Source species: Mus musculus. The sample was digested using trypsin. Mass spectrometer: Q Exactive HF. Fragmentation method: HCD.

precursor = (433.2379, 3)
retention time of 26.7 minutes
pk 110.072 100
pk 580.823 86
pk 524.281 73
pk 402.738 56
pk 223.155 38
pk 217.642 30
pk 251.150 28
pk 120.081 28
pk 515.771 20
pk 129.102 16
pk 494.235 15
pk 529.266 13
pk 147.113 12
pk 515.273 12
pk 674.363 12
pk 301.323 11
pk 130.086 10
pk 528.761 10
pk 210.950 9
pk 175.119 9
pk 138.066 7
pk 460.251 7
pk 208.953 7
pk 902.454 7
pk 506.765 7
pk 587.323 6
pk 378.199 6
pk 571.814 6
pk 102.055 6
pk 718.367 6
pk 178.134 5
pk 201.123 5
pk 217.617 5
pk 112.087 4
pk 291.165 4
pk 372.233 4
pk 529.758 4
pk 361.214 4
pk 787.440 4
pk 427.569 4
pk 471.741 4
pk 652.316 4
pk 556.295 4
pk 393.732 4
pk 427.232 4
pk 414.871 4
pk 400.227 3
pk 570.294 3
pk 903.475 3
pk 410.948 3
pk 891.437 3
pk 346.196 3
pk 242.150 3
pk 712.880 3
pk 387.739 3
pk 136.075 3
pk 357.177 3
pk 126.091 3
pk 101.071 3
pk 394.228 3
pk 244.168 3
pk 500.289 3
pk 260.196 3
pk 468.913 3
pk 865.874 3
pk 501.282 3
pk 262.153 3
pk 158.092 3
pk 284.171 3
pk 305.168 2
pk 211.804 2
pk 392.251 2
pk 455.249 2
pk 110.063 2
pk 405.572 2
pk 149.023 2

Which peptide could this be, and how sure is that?
1. HLQDLSSRVSR (99%)

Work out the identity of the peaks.
175.119 y1; 262.153 y2; 346.196 y6^2; 402.738 y7^2; 460.251 y8^2; 524.281 y9^2; 580.823 y10^2; 251.150 b2; 494.235 b4; 158.092 y1-NH3; 500.289 y4-NH3; 587.323 y5-NH3; 674.363 y6-NH3; 787.440 y7-NH3; 393.732 y7-H2O^2; 394.228 y7-NH3^2; 515.273 y9-H2O^2; 515.771 y9-NH3^2; 571.814 y10-H2O^2; 223.155 a2; 427.232 precursor-H2O^3; 201.123 int LS; 242.150 int LQ; 357.177 int LQD; 101.071 immonium Q; 110.072 immonium H; 112.087 immonium R-NH3; 427.569 precursor-H2O^3 13C

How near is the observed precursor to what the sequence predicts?
Theoretical m/z 433.2372; mass error +1.6 ppm.

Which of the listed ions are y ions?
y1, y2, y6, y7, y8, y9 and y10.